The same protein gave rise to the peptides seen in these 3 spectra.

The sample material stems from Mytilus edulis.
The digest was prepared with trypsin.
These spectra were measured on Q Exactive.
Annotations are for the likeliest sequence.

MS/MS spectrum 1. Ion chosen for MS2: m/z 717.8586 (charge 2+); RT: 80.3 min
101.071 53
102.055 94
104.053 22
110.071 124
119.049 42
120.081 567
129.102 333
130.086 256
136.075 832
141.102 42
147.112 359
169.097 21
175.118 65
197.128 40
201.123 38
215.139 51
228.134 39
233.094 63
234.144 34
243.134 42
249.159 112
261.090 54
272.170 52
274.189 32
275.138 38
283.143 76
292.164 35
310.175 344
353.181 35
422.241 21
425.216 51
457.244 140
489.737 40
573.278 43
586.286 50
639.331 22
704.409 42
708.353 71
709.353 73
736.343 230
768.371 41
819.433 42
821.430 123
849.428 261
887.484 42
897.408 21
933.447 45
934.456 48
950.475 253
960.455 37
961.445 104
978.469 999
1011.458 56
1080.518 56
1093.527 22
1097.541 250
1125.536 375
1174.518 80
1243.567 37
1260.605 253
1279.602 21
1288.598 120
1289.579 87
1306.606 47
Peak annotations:
ion	m/z
immonium E	102.055
immonium M	104.053
immonium F	120.081
y1-H2O	129.102
y1-NH3	130.086
immonium Y	136.075
y1	147.112
internal LE-CO	215.139
internal MT	233.094
internal LE	243.134
y2-H2O	292.164
y2	310.175
b7(2+)	425.216
y3	457.244
b8(2+)	489.737
b5	573.278
y4	586.286
b6	736.343
a7	821.430
b7	849.428
a8	950.475
b8-H2O	960.455
b8-NH3	961.445
b8	978.469
a9	1097.541
b9	1125.536
y10-H2O	1260.605
b10	1288.598
Peptide call: RPMTSYLEFYK
Confidence in the match: 0.99

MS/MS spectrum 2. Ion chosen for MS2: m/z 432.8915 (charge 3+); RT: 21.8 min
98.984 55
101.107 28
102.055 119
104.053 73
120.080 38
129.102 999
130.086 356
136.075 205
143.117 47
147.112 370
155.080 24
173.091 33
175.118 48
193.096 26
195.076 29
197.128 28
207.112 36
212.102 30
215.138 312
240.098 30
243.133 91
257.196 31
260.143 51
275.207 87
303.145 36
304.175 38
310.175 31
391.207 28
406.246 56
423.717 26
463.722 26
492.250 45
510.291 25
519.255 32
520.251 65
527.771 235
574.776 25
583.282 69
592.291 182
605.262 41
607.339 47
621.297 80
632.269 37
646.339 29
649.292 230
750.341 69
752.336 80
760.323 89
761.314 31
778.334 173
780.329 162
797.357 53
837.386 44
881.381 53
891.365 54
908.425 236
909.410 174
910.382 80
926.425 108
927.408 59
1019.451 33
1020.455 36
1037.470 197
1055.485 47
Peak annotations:
ion	m/z
immonium K	101.107
immonium E	102.055
immonium M	104.053
y1-H2O	129.102
y1-NH3	130.086
immonium Y	136.075
y1	147.112
a2	215.138
b2	243.133
y2-H2O	257.196
y2	275.207
internal AYR	391.207
y3	406.246
y7(2+)	492.250
y8-NH3(2+)	519.255
internal EAYR	520.251
y8(2+)	527.771
y9-H2O(2+)	583.282
y9(2+)	592.291
Peptide call: LEAYREEMKK
Confidence in the match: 0.99

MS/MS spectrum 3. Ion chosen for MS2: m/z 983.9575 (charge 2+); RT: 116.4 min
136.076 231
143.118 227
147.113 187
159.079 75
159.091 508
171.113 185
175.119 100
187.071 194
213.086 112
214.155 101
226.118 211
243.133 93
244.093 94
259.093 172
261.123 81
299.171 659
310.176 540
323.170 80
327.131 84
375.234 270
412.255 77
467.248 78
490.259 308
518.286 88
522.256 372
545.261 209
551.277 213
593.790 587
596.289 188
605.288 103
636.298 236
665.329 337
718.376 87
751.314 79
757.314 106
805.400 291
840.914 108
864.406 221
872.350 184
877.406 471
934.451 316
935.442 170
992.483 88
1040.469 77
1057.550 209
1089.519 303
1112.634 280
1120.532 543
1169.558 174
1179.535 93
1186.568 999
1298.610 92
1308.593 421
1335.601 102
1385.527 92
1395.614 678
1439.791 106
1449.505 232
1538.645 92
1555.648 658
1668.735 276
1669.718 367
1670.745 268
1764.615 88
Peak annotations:
ion	m/z
a2	143.118
immonium W	159.091
b2	171.113
y1	175.119
b3	299.171
y3	375.234
b4	412.255
y4	490.259
y5	605.288
y6	718.376
y7	805.400
y8	934.451
y9	1120.532
y11	1308.593
y12	1395.614
y13	1555.648
y14	1668.735
Peptide call: AVQIC[Carbamidomethyl]SGMWESLDDVTR
Confidence in the match: 0.99

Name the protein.
TFAM (MEDL_12468, A0A8S3QLQ9).

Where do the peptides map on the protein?
RPMTSYLEFYK (56-66), AVQICSGMWESLDDVTR (88-104), LEAYREEMKK (115-124).

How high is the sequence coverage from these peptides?
Residue count: 38 covered of 273 total (14%).